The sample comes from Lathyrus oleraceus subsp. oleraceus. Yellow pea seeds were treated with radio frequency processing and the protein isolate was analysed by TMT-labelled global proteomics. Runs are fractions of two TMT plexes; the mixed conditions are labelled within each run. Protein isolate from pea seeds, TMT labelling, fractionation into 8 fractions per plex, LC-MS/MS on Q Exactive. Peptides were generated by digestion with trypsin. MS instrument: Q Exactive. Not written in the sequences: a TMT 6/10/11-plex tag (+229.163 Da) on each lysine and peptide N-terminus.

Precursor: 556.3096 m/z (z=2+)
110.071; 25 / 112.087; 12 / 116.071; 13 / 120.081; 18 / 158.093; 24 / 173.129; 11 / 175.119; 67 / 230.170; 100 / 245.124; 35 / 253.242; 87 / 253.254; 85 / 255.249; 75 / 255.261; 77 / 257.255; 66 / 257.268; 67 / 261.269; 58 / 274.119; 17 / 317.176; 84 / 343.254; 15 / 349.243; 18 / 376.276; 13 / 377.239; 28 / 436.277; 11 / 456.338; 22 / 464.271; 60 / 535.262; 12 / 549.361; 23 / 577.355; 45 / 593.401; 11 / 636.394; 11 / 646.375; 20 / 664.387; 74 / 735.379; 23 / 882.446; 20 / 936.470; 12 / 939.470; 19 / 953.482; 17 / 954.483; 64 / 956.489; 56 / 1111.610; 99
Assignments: 230.170 [whole tag]; 1111.610 [parent]; 664.387 [b4]; 175.119 [y1]; 464.271 [b2]; 577.355 [b3]; 245.124 [y2-NH3]; 377.239 [b1]; 158.093 [y1-NH3]; 735.379 [y6]; 549.361 [a3]; 646.375 [b4-H2O]; 120.081 [F immonium]; 349.243 [a1]; 112.087 [R-NH3 immonium]; 535.262 [y4]; 636.394 [a4]; 436.277 [a2]
Possible identities:
* FSISWSR, 95%
Mods: only the fixed ones
Molecular formula: C49[13C]4H79N12[15N]O13
Theoretical neutral mass: 1110.6025 Da
Precursor error: +1.9 ppm
Cleavages seen: 5 of 6
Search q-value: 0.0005
Stretches of unproven order: W5-S6